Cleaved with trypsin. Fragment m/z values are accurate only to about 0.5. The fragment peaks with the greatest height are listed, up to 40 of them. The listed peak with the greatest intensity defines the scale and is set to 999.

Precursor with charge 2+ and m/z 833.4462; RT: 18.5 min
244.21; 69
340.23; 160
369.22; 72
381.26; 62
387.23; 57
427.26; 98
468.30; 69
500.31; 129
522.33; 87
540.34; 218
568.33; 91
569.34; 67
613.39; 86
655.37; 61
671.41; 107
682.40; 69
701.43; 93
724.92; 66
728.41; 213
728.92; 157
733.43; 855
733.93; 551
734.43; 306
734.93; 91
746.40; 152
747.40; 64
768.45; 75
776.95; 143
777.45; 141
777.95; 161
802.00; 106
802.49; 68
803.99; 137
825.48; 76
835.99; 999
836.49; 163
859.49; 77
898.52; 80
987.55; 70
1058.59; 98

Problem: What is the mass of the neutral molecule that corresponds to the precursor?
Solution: 1664.878 Da, the result of (m/z minus 1.00728) times 2.

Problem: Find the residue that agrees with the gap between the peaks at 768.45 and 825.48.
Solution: That is a gap of 57.03, so it matches glycine (G) (residue mass 57.02).

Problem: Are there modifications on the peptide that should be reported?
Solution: Yes - oxidation on M10.

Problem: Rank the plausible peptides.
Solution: ISPIELDGIM(ox)LSHPK (0.99)

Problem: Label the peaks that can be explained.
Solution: 244.21 y2; 381.26 y3; 468.30 y4; 522.33 b5-H2O; 540.34 b5; 728.41 y6; 733.43 y13++; 768.45 b7; 776.95 y14++; 825.48 b8; 898.52 y8

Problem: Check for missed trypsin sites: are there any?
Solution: None present.